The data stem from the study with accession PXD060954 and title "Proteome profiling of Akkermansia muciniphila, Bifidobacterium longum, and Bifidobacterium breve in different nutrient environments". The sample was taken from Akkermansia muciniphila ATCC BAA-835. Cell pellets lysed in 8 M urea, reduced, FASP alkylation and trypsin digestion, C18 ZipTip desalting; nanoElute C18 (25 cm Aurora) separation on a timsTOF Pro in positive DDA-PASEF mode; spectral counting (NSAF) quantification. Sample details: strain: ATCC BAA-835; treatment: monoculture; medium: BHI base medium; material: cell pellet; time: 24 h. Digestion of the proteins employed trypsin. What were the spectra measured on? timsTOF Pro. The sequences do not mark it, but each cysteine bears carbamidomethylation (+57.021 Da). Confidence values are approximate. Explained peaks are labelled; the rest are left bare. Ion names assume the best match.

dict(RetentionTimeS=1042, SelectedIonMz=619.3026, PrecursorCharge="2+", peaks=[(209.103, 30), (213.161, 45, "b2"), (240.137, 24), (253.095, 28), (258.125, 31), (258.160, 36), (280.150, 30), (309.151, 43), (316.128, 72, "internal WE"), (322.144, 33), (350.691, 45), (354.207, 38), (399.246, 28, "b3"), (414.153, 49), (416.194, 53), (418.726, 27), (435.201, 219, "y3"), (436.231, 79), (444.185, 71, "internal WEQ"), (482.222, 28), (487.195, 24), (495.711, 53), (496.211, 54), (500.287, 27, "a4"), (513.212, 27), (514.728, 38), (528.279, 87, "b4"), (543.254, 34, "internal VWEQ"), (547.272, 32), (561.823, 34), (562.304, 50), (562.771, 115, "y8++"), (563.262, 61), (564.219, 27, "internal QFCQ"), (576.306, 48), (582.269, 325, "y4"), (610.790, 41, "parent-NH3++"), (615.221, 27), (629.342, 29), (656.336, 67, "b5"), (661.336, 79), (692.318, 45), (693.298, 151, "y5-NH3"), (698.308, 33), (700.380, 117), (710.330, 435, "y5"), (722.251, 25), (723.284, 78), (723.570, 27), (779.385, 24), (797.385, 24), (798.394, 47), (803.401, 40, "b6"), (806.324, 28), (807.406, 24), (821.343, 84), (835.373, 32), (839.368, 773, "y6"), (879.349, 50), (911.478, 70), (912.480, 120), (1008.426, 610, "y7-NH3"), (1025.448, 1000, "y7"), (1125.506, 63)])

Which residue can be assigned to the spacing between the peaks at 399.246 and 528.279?
Between the peaks lies a gap of 129.033, matching glutamate (E), for which the residue mass is 129.043.

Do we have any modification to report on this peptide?
No, none.

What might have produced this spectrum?
  LVWEQFCQK - firm, 99%

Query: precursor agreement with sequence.
Computed m/z 619.3053, giving -4.4 ppm error.

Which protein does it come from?
Thioredoxin domain (Amuc_1841, B2UN47), residues 220 to 228.

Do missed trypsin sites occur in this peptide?
None.